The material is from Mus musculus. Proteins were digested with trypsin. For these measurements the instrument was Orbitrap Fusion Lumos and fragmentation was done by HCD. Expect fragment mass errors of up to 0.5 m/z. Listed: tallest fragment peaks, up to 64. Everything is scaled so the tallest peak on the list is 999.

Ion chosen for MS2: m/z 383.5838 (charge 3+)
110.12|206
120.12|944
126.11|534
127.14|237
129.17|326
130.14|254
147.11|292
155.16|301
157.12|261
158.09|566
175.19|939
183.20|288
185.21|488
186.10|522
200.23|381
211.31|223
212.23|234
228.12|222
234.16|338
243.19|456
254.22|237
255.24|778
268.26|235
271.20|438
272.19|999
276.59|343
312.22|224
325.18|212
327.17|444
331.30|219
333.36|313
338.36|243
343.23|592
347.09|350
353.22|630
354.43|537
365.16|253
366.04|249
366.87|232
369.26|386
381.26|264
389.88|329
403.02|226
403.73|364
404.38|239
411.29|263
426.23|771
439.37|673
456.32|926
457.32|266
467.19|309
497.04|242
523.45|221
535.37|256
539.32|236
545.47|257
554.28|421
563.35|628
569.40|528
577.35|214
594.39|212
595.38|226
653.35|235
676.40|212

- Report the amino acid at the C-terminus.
  Residue: arginine (R).

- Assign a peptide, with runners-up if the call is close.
  RRGPLLLAPR (0.99)

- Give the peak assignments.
  - 129.17: a1
- 157.12: y1-H2O or b2(2+)
- 175.19: y1
- 234.16: b4(2+)
- 254.22: y2-H2O
- 272.19: y2
- 325.18: y3-H2O
- 338.36: b6-H2O(2+)
- 343.23: y3
- 403.73: b7(2+)
- 439.37: b8(2+)
- 456.32: y4
- 457.32: y4 iso1
- 497.04: y9(2+)
- 569.40: y5

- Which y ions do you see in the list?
  y1, y2, y3, y4, y5 and y9.